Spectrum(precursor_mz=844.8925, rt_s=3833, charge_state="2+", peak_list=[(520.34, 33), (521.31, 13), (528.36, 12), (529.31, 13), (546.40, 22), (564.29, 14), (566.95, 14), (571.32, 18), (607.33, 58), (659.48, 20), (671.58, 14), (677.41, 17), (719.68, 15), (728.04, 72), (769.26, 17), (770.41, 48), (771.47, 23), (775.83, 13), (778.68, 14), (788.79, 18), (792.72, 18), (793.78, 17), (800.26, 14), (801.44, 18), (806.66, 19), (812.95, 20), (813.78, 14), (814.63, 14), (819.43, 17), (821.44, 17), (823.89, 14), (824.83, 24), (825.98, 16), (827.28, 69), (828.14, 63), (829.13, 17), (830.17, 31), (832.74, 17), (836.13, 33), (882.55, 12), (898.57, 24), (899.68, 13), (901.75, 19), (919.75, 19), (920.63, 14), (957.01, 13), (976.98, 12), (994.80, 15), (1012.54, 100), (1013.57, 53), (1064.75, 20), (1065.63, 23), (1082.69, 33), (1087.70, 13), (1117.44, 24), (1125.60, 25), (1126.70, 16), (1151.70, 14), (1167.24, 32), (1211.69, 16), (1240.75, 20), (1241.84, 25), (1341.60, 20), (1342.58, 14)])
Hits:
- SFLTDINQYSDTER: near certain, 99%
Formula: C72H109N19O28
Bond coverage: 10 of 13
Residues the ladder does not order: D11-R14
Marked peaks:
y4: 520.34
y4 13C: 521.31
b5-H2O: 546.40
b5: 564.29
y5: 607.33
b6-H2O: 659.48
y11++: 671.58
b6: 677.41
y12++: 728.04
y6: 770.41
y6 13C: 771.47
y13++: 801.44
p-H2O++: 836.13
y7: 898.57
y7 13C: 899.68
y8: 1012.54
y8 13C: 1013.57
b9: 1082.69
y9: 1125.60
y9 13C: 1126.70
b10-H2O: 1151.70
y10: 1240.75
y11: 1341.60
y11 13C: 1342.58

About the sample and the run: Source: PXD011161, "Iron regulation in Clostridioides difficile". Sample organism: Clostridioides difficile 050-P50-2011. Experimental condition: material: cells (cytoplasmic proteome); genotype: wild type; treatment: low iron; dose: 0.2 µM iron; time: exponential growth phase; medium: Clostridium difficile minimal medium (CDMM). Proteolysis was carried out with trypsin. MS2 spectra: CID, acquired on LTQ Orbitrap Elite. Fragment m/z values are accurate only to about 0.5.